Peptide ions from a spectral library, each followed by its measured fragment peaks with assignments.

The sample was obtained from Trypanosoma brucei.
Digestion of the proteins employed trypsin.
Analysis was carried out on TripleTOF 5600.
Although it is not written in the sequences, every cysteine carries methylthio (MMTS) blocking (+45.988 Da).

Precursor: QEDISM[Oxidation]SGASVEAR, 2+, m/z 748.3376
'102.059': 4
'110.076': 5
'130.096': 2
'159.075': 2 "int(AS)"
'175.120': 3 "y1"
'185.100': 3
'213.088': 2
'216.091': 3
'217.073': 4
'229.127': 4 "y2-NH3"
'230.112': 5 "a2"
'235.069': 5
'240.101': 3 "b2-H2O"
'241.081': 4 "b2-NH3"
'246.153': 17 "y2"
'258.108': 9 "b2"
'355.130': 9 "b3-H2O"
'356.112': 20 "b3-NH3"
'373.138': 16 "b3"
'375.202': 13 "y3"
'429.172': 6
'441.198': 19
'447.182': 5
'458.227': 4 "a4"
'468.210': 9 "b4-H2O"
'469.193': 13 "b4-NH3"
'474.259': 15 "y4"
'486.220': 15 "b4"
'505.720': 6
'538.214': 11
'553.267': 5 "y11-H2O^2"
'556.221': 7 "b5-NH3"
'561.298': 31 "y5"
'562.275': 6 "y11^2"
'621.248': 6
'632.332': 14 "y6"
'689.351': 41 "y7"
'703.269': 6 "b6-NH3"
'739.333': 95 "precursor-H2O^2"
'742.349': 7
'742.669': 9
'776.393': 62 "y8"
'799.319': 9
'829.314': 7
'859.418': 10
'898.426': 15
'898.915': 23
'923.423': 23 "y9"
'935.370': 5 "b9"
'942.432': 6
'946.460': 30 "y10-CH4SO"
'992.450': 9 "y10-H2O"
'993.470': 4
'1010.453': 100 "y10"
'1011.398': 3
'1059.530': 6
'1103.456': 5 "b11-H2O"
'1113.492': 3
'1123.537': 17 "y11"
'1152.481': 6
'1174.569': 8 "y12-CH4SO"
'1174.630': 3
'1185.524': 3
'1232.514': 3 "b12-H2O"
'1238.572': 38 "y12"
'1250.479': 2
'1285.584': 5
'1303.618': 4 "y13-CH4SO"
'1351.595': 2
'1357.625': 4
'1367.583': 2
'1413.662': 23
'1459.646': 8
'1495.038': 6
'1711.587': 1
Est. probability: 99%

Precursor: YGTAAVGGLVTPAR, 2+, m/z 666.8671
'129.102': 1
'136.075': 3 "Y immonium"
'175.119': 1 "y1"
'185.129': 2
'212.103': 1 "int(GTA-H2O)"
'221.092': 3 "b2"
'226.118': 1 "int(TAA-H2O)"
'230.115': 1 "int(GTA)"
'243.133': 2
'244.129': 2 "int(TAA)"
'276.138': 1
'283.139': 1
'298.102': 1
'301.152': 5 "int(GTAA)"
'304.130': 6 "b3-H2O"
'314.172': 1
'318.112': 1
'322.139': 7 "b3"
'325.189': 1
'326.182': 3 "y3-NH3"
'330.144': 1
'343.208': 10 "y3"
'347.171': 3
'348.155': 2
'349.152': 1
'365.183': 1 "a4"
'375.166': 7 "b4-H2O"
'382.208': 3
'385.135': 1
'393.177': 4 "b4"
'400.219': 4
'401.187': 1
'405.204': 1
'418.207': 2
'419.192': 4
'427.243': 2
'436.218': 4 "a5"
'444.257': 11 "y4"
'446.202': 10 "b5-H2O"
'447.221': 2
'464.214': 10 "b5"
'466.193': 2
'474.234': 2
'490.267': 1
'500.254': 1
'503.223': 1
'503.298': 4
'517.276': 2
'518.261': 4
'520.226': 2
'535.287': 5 "a6"
'543.325': 10 "y5"
'545.272': 11 "b6-H2O"
'547.818': 2 "y12-H2O^2"
'563.283': 11 "b6"
'602.293': 3 "b7-H2O"
'616.378': 2
'620.303': 3 "b7"
'634.268': 1
'635.253': 2
'656.405': 5 "y6"
'657.846': 21
'659.317': 1 "b8-H2O"
'677.325': 1 "b8"
'703.409': 6
'713.430': 20 "y7"
'726.419': 1
'748.342': 2
'762.410': 1 "a9"
'770.451': 100 "y8"
'772.399': 3 "b9-H2O"
'790.409': 4 "b9"
'832.452': 9
'834.394': 3
'835.379': 5
'869.521': 52 "y9"
'871.467': 2 "b10-H2O"
'889.478': 5 "b10"
'901.431': 1
'902.441': 2
'905.422': 3
'906.417': 6
'931.515': 3
'940.557': 33 "y10"
'947.481': 1
'972.515': 2 "b11-H2O"
'990.528': 3 "b11"
'1011.594': 12 "y11"
'1017.455': 2
'1018.552': 4
'1034.459': 2
'1035.465': 8
'1056.575': 1
'1112.645': 2 "y12"
'1147.579': 2
'1148.546': 5
'1169.666': 4 "y13"
'1204.622': 1
'1219.587': 2
'1639.938': 2
Est. probability: 99%

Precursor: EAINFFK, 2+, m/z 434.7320
'102.056': 1 "a1"
'120.081': 2 "F immonium"
'129.103': 2 "y1-H2O"
'130.087': 3 "y1-NH3"
'147.113': 9 "y1"
'155.083': 6
'169.134': 3
'173.092': 3 "a2"
'183.078': 5 "b2-H2O"
'197.129': 6
'201.088': 3 "b2"
'228.135': 9 "int(IN)"
'234.125': 2 "int(NF-CO)"
'262.119': 3 "int(NF)"
'267.150': 2
'268.166': 20
'272.171': 2
'276.171': 2 "y2-H2O"
'280.167': 2
'294.182': 32 "y2"
'296.161': 15 "b3-H2O"
'298.177': 4
'326.179': 5 "y5-NH3^2"
'334.694': 10 "y5^2"
'351.241': 1
'365.183': 7
'375.201': 3 "int(INF)"
'376.225': 1
'379.235': 2
'382.208': 4
'385.246': 3
'391.187': 1
'409.188': 4 "int(NFF)"
'410.204': 14 "b4-H2O"
'411.200': 1
'417.214': 7
'425.727': 15 "precursor-H2O^2"
'425.767': 7
'441.251': 39 "y3"
'472.288': 12
'477.250': 2
'494.278': 1
'512.250': 2
'529.278': 4
'538.267': 26 "y4-NH3"
'538.796': 1
'555.293': 100 "y4"
'557.271': 26 "b5-H2O"
'566.261': 8
'571.356': 7
'651.348': 8 "y5-NH3"
'659.320': 2
'668.376': 35 "y5"
'672.404': 24
'679.345': 5
'704.342': 3 "b6-H2O"
'739.414': 5 "y6"
'749.373': 2
'750.378': 2
'755.443': 2
Est. probability: 99%